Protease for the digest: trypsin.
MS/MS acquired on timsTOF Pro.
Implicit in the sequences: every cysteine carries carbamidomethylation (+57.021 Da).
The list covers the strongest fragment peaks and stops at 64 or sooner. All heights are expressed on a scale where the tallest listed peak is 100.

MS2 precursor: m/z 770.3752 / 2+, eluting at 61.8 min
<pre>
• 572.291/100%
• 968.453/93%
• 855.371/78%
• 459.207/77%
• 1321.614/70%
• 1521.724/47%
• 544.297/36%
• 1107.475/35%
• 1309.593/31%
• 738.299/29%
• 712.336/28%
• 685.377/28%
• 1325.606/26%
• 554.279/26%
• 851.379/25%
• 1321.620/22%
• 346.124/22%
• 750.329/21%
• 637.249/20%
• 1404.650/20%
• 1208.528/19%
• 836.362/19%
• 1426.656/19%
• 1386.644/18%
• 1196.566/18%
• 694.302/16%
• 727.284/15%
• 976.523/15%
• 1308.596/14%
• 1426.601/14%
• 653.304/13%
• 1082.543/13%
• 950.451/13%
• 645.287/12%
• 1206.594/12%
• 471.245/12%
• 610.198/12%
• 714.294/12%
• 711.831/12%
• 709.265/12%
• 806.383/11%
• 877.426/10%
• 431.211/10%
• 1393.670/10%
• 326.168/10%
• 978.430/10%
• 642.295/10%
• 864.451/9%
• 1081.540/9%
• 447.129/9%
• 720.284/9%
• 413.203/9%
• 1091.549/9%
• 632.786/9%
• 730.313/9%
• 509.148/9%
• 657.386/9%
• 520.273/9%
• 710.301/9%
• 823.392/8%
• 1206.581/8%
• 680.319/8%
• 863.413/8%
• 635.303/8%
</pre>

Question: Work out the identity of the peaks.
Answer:
326.168	b(3)-H2O
346.124	TED internal
431.211	a(4)
459.207	b(4)
471.245	EDII internal
509.148	YDDD internal
520.273	IKYD internal
544.297	a(5)
554.279	b(5)-H2O
572.291	b(5)
685.377	b(6)
709.265	y(6)-H2O
711.831	b(12)^2
727.284	y(6)
855.371	y(7)
950.451	y(8)-H2O
968.453	y(8)
976.523	b(8)
1081.540	y(9)
1091.549	b(9)
1196.566	y(10)
1206.594	b(10)
1308.596	y(11)-NH3
1321.614	b(11)
1325.606	y(11)
1404.650	b(12)-H2O
1426.656	y(12)

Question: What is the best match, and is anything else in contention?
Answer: LTEDIIKYDDDTV
Chance of being right: 0.99

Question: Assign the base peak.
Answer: The signal at m/z 572.291 corresponds to b(5), namely the first 5 residues (LTEDI), charge 1+.

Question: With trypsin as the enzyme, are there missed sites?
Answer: Yes, 1: after K7.

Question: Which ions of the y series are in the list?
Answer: y6, y7, y8, y9, y10, y11 and y12.